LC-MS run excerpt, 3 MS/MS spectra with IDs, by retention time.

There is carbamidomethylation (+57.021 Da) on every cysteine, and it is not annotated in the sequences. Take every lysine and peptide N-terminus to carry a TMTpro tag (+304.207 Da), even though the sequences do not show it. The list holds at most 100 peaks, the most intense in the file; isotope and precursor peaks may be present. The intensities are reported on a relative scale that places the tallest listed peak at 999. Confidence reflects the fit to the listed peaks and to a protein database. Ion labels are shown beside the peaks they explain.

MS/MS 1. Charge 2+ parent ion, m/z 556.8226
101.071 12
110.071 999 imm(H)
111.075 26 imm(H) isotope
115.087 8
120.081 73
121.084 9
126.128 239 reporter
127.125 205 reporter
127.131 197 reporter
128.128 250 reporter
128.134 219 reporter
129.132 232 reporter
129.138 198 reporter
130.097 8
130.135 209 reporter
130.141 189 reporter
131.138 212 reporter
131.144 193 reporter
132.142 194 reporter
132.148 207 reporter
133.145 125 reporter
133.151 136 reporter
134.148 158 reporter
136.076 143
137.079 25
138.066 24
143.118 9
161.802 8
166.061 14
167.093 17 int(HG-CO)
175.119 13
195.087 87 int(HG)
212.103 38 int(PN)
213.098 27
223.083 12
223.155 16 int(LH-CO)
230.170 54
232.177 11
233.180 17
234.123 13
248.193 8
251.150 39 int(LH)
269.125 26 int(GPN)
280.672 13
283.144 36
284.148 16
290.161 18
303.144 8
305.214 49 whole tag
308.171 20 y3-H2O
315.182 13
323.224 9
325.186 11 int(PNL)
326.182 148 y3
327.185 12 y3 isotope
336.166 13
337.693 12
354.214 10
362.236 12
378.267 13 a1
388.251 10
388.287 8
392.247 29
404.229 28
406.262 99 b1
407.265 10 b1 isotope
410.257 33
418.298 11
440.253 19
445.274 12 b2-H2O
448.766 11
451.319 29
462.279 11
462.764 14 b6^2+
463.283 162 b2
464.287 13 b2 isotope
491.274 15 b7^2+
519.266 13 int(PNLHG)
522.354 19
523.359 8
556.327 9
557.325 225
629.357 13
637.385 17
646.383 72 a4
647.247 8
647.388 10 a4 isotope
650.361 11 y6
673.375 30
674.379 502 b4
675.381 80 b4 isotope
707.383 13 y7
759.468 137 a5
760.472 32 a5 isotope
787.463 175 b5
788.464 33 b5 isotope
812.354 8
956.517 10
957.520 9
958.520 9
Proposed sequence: TGPNLHGL
Confidence: confident, 99%
Modified residues: only the fixed ones
Residues the ladder does not order: P3-N4

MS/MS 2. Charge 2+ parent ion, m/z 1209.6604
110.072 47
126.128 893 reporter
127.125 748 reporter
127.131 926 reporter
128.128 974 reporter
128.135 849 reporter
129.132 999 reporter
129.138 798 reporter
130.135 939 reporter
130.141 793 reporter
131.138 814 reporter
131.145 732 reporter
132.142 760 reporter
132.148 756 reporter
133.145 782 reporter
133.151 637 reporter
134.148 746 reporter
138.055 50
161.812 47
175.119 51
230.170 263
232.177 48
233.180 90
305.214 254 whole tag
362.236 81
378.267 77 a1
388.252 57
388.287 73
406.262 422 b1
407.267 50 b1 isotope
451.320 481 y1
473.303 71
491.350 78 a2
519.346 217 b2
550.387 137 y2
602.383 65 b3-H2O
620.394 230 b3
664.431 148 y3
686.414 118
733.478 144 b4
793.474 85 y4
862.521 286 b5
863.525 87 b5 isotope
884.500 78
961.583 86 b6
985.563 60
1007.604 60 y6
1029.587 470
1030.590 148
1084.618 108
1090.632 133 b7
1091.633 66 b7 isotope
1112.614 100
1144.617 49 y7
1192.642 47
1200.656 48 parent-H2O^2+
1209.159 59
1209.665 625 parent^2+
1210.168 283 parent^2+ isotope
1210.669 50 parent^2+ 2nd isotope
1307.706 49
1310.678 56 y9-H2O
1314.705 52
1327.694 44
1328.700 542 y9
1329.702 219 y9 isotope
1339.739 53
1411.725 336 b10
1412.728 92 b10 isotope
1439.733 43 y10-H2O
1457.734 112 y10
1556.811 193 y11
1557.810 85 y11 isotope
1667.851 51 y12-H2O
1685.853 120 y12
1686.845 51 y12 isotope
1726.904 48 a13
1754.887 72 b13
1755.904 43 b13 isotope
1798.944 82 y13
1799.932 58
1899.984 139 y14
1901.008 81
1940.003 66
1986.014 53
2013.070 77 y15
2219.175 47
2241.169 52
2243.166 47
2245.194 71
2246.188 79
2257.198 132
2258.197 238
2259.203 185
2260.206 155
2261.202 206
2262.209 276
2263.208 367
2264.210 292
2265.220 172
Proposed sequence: TITLEVEPSDTIENVK plus a sodium ion in place of a proton (+21.982 Da), site not determined
Confidence: probable, 90%

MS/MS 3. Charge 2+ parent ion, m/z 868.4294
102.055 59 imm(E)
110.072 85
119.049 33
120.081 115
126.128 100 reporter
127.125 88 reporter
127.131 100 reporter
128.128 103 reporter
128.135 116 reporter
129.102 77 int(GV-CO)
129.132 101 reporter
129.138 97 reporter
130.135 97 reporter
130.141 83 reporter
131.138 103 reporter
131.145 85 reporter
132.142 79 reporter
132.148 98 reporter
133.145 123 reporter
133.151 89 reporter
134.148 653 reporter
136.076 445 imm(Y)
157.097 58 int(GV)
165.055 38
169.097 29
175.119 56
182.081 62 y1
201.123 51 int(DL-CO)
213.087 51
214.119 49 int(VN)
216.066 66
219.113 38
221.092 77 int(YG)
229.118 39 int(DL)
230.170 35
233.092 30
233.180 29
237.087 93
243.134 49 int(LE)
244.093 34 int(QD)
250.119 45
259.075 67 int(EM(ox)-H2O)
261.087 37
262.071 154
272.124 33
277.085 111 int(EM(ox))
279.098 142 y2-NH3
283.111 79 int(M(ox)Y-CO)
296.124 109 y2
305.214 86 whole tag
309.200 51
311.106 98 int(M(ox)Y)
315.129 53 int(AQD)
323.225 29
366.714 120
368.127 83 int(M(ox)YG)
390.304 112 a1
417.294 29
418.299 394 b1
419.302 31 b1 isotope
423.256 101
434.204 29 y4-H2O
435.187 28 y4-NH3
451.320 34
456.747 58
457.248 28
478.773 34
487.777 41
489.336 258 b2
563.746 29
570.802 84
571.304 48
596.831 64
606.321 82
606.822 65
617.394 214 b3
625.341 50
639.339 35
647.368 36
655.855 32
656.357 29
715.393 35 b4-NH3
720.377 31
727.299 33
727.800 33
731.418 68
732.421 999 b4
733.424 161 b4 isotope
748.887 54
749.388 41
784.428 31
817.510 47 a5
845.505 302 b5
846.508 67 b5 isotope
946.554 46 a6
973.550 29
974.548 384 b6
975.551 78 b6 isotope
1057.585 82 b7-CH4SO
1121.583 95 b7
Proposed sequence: IAQDLEM(ox)YGVNY
Confidence: confident, 99%
Modified residues: oxidation on M7
Residues the ladder does not order: Y8-V10

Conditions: The sample was sourced from Homo sapiens. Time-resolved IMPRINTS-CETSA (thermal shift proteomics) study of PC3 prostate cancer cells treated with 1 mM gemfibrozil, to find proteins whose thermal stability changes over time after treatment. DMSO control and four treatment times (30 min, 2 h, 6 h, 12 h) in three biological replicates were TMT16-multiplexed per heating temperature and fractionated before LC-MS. Peptides were produced with trypsin as the protease. Instrument used: Q Exactive. Fragmentation used: HCD.